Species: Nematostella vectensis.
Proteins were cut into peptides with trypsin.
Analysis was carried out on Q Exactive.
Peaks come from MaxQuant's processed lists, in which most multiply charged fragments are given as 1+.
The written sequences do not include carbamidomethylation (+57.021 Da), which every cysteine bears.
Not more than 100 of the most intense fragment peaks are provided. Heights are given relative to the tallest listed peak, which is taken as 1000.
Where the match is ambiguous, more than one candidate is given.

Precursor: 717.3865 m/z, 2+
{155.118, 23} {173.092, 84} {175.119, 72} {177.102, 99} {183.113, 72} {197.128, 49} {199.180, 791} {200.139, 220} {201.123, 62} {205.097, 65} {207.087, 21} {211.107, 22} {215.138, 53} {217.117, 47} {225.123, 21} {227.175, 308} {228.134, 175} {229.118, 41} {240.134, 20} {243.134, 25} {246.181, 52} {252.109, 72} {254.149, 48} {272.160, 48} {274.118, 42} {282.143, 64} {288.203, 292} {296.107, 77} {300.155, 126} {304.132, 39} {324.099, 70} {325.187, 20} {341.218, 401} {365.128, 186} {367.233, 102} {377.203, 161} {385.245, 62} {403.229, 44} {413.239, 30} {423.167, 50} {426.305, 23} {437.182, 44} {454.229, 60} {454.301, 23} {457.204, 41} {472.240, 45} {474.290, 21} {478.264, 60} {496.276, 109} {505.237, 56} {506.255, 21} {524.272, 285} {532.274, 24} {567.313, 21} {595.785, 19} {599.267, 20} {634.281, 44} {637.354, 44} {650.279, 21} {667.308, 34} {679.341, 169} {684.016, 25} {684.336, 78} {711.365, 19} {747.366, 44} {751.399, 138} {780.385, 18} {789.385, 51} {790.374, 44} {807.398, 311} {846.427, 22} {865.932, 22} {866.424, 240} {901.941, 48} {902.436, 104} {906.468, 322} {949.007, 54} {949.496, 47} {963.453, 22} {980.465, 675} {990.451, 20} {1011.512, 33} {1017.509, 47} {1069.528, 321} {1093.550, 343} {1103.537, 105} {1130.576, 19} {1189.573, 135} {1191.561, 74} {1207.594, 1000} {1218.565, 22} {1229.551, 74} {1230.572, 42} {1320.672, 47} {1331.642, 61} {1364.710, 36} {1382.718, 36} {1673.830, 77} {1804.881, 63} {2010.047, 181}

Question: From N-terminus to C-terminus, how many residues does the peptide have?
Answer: The peptide is 12 residues long.

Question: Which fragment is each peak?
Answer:
377.203 y3 +TEK
524.272 y4 +F
637.354 y5 +I
751.399 y6 +N
866.424 y7 +D
980.465 y8 +N
1093.550 y9 +L
1207.594 y10 +N
1320.672 y11 +I
227.175 b2 +II
341.218 b3 +N
454.301 b4 +L
506.255 y4-H2O
1189.573 y10-H2O
595.785 y10-NH3²⁺
780.385 b7-NH3
199.180 a2
426.305 a4
200.139 IN-CO internal
228.134 IN internal
457.204 NLND internal

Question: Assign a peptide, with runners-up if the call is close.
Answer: IINLNDNIFTEK
Posterior probability: 0.99

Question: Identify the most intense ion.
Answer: The m/z 1207.594 peak is y10, meaning the last 10 residues (NLNDNIFTEK), charge 1+.